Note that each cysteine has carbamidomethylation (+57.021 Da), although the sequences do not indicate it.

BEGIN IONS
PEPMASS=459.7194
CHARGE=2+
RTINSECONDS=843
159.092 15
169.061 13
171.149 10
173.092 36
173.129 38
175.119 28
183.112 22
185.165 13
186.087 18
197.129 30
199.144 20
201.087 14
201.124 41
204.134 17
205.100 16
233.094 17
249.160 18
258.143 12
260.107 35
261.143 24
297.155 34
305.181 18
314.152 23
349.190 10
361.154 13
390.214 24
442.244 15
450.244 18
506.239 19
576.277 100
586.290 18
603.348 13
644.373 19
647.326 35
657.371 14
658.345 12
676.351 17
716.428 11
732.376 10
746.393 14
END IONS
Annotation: 159.092 immonium W, 169.061 b2-H2O, 390.214 y3, 576.277 y5, 732.376 y7
Top candidate: EGGVGEGWK, strong, 90%
Formula: C40H59N11O14
Calculated mass: 917.4243 Da
Mass error: -0.1 ppm
Bonds covered: 3 of 8

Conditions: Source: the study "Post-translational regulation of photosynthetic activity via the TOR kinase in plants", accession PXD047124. Species: Nicotiana benthamiana. Sample conditions: material: leaf; treatment: biotin labelling; extract: streptavidin enrichment of biotinylated proteins. Digestion: trypsin. Mass spectrometer: Q Exactive. Fragmentation method: HCD.